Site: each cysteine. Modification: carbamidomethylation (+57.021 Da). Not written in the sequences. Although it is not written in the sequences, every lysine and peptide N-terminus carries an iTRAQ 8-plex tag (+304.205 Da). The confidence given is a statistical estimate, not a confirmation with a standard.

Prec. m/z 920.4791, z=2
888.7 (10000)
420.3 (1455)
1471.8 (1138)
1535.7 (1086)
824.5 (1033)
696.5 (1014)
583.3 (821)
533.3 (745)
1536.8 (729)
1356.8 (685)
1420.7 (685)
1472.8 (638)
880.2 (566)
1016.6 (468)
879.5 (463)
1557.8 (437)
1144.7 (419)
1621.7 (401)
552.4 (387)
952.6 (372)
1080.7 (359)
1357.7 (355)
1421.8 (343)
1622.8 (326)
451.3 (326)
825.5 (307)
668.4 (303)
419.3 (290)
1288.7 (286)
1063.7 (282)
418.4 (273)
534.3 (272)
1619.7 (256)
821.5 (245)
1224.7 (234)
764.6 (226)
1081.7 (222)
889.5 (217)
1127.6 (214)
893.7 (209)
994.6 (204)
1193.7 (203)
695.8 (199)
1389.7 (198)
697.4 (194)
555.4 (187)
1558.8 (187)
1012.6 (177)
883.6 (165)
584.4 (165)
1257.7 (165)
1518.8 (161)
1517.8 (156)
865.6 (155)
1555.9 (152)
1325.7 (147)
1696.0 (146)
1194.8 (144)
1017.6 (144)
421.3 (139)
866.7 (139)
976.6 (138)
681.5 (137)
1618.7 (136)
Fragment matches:
y1 +K: 451.3
y2 +T: 552.4
y3 +E: 681.5
y6 +STM[+15.9949]: 1016.6
y7 +Q: 1144.7
y9 +YI: 1420.7
b1 +D: 420.3
b2 +Y: 583.3
b3 +I: 696.5
b4 +Q: 824.5
b6 +ST: 1012.6
b8 +M[+15.9949]E: 1288.7
b9 +T: 1389.7
y7-NH3: 1127.6
b5-H2O: 893.7
b6-H2O: 994.6
a2: 555.4
a3: 668.4
b1 isotope: 421.3
b2 isotope: 584.4
b3 isotope: 697.4
b4 isotope: 825.5
y6 isotope: 1017.6
y9 isotope: 1421.8
Top hit: DYIQSTM[+15.9949]ETK
Conf.: very high, 99%
Molecular formula: C65[13C]14H130N18[15N]2O27S
Theoretical neutral mass: 1838.9545 Da
Matched intensity: 30%
Bonds covered: 8 of 9
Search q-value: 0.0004

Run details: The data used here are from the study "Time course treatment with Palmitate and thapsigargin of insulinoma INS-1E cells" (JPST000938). Sample organism: Rattus rattus. Sample details: material: INS-1E insulinoma cells; strain: INS-1E. Protein cleavage by trypsin. Instrument: LTQ Orbitrap Velos (fragmentation by CID). MS2 resolution: low (0.5 m/z tolerance).